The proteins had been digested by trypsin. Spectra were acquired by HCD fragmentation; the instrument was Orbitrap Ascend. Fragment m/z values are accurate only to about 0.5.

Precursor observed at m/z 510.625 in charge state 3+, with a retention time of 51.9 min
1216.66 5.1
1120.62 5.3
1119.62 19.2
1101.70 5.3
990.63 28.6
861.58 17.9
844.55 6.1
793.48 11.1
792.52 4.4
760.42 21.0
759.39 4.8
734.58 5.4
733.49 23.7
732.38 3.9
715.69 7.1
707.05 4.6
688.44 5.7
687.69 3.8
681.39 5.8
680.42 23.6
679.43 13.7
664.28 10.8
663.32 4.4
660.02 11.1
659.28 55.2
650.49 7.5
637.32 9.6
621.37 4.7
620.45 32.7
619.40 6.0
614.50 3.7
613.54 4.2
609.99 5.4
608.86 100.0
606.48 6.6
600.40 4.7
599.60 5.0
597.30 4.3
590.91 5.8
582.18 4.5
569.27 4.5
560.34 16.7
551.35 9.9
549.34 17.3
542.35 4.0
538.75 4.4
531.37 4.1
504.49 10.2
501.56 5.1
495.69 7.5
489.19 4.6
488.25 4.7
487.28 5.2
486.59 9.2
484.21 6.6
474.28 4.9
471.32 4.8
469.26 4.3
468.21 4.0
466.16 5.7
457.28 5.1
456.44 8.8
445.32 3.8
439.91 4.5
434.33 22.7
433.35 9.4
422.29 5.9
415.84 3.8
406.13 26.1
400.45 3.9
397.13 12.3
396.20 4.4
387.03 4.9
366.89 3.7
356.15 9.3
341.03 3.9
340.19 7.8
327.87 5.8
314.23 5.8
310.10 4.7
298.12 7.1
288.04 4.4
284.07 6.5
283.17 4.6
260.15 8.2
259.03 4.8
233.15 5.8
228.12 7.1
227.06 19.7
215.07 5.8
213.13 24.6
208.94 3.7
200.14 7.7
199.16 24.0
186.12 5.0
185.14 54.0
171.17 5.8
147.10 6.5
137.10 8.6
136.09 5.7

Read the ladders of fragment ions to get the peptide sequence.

The precursor, m/z 510.625 with charge state 3+, has neutral mass 1528.853 Da.

y series read C-terminus first; origin at water plus a proton (19.018):
y ion 185.14: +166.12 = a gap, left open
y ion 434.33: +249.19 = a gap, left open
y ion 549.34: +115.01 = D
y ion 620.45: +71.11 = A
y ion 733.49: +113.04 = L/I
y ion 861.58: +128.09 = K/Q
y ion 990.63: +129.05 = E
y ion 1119.62: +128.99 = E
y ion 1216.66: +97.04 = P
The whole peptide (MH+) lies 313.20 above the last y ion, matching a gap, left open

b ladder, starting at 1.007 for a proton, read from the N-terminus:
b2 213.13: +212.12 = a gap, perhaps D + P, or L/I + V
b3 314.23: +101.10 = T

Sequence with mass gaps: [212.12 Da]TPEE(K/Q)LAD[249.19 Da][166.12 Da]. Read L as L or I.

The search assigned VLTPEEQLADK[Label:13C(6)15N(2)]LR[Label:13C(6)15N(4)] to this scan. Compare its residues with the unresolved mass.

VL weighs 212.152, for the gap of 212.12.
K[Label:13C(6)15N(2)]L weighs 249.193, for the gap of 249.19.
R[Label:13C(6)15N(4)] weighs 166.109, for the gap of 166.12.
The whole peptide comes to 1528.858 Da, against 1528.853 measured.

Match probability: 99%
Fragment ions:
185.14	y1
213.13	b2
314.23	b3
434.33	y3
531.37	y4-H2O
549.34	y4
551.35	y9-H2O^2
560.34	y9^2
608.86	y10^2
620.45	y5
621.37	y5 isotope
659.28	y11^2
733.49	y6
734.58	y6 isotope
861.58	y7
990.63	y8
1119.62	y9
1120.62	y9 isotope
1216.66	y10